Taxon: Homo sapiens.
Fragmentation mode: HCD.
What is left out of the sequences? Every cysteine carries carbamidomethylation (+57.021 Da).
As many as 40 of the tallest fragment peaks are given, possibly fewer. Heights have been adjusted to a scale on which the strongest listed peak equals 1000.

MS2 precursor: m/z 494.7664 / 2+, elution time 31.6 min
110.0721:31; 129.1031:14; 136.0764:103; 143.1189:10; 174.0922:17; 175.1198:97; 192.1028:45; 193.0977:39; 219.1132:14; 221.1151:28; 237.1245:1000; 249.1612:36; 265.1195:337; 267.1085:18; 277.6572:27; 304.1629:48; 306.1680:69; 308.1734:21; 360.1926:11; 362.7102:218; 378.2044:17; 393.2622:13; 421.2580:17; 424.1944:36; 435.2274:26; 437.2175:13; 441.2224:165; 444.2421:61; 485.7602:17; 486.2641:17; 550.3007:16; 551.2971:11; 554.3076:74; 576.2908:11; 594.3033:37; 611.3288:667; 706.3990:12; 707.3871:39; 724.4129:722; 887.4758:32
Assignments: [(110.0721, "imm(H)"), (136.0764, "imm(Y)"), (175.1198, "y1"), (237.1245, "a2"), (265.1195, "b2"), (267.1085, "HE internal"), (277.6572, "y4++"), (304.1629, "y2"), (306.1680, "y5++"), (308.1734, "GIH internal"), (360.1926, "b3-H2O"), (362.7102, "y6++"), (378.2044, "b3"), (421.2580, "LGIH internal"), (424.1944, "y3-NH3"), (435.2274, "b4"), (437.2175, "GIHE internal"), (441.2224, "y3"), (444.2421, "y7++"), (485.7602, "precursor-H2O++"), (486.2641, "precursor-H2O++ M+1"), (554.3076, "y4"), (594.3033, "y5-NH3"), (611.3288, "y5"), (706.3990, "y6-H2O"), (707.3871, "y6-NH3"), (724.4129, "y6"), (887.4758, "y7")]
Best match: TYLGIHER (almost certain, 99%)
PTMs: none
Calculated mass: 987.5138 Da
Bonds covered: 7 of 7
Protein match: Zinc finger protein 670 (ZNF670, Q9BS34)
Protein positions: 266-273
Residues the ladder does not order: none